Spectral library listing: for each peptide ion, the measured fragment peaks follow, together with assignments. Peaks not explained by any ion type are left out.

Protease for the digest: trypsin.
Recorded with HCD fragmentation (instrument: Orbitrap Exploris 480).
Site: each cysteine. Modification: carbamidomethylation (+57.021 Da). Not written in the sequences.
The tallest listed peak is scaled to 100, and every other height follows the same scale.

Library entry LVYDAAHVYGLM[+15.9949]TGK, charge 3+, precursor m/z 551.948
185.165 | 100 <a2>; 721.352 | 30 <y13 2+>; 147.113 | 25 <y1>; 785.392 | 25 <y7>;
213.160 | 24 <b2>; 136.076 | 22 <Y immonium>; 622.331 | 21 <y6>; 129.102 | 18 <y1-H2O>;
689.347 | 18 <y13-CH4SO 2+>; 305.182 | 15 <y3>; 884.455 | 14 <y8>; 204.135 | 11 <y2>;
639.816 | 11 <y12 2+>; 350.136 | 11 <int(YDA)>; 511.261 | 10 <y9 2+>; 582.299 | 9 <y11 2+>;
130.087 | 8 <y1-NH3>; 1021.513 | 7 <y9>; 479.261 | 7 <y9-CH4SO 2+>
How sure: very strong, 99%